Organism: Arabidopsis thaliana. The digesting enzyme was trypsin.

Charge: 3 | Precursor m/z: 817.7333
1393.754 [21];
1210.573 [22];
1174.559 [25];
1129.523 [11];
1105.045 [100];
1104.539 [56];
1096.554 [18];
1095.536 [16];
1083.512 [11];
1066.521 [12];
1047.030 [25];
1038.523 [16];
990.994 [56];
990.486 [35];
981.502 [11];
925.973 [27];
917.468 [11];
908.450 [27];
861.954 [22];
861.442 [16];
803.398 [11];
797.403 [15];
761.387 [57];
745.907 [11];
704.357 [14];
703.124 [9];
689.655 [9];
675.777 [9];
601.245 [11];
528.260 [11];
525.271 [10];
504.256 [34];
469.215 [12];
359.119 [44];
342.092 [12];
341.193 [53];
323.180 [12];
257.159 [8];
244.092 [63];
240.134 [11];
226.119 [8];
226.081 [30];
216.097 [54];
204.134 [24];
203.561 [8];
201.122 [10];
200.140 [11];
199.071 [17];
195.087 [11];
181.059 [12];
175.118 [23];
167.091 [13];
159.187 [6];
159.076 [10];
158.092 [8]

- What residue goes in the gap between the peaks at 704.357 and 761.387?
  Gap of 57.030 observed, consistent with residue mass 57.021 for glycine (G).

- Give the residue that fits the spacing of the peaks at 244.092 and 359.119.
  Observed 115.027, residue mass 115.027, matched to aspartate (D).

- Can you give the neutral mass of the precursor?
  The neutral mass is 2450.178 Da, from (m/z − 1.00728) × 3.

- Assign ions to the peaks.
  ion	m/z
y2 +GK	204.134
y3 +H	341.193
y4 +Y	504.256
y6 +TV	704.357
y7 +G	761.387
y8 +F	908.450
y10 +GT	1066.521
y12 +GS	1210.573
y16++	861.442
y17++ +E	925.973
y18++ +E	990.486
y19++ +L	1047.030
y20++ +D	1104.539
b2 +NE	244.092
b3 +D	359.119
b5 +LE	601.245
y3-H2O	323.180
y17-NH3++	917.468
y18-H2O++	981.502
y19-NH3++	1038.523
y20-H2O++	1095.536
b2-H2O	226.081
b3-NH3	342.092
a2	216.097
internal GT	159.076
internal HG-CO	167.091
internal HG	195.087
internal TV	201.122
y18++ iso1	990.994
y20++ iso1	1105.045

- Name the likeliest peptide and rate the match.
  - NEDLEELRELGSGTFGTVYHGK, probability 99%

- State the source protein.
  RAF-like serine/threonine-protein kinase 20 (RAF20, Q9SAJ2), residues 961 to 982 (not unique: other genes encoding it, 2).

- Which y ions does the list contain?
  y2, y3, y4, y6, y7, y8, y10, y12, y16, y17, y18, y19 and y20.

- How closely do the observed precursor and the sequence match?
  By calculation the m/z is 817.7311, which means an error of +2.7 ppm.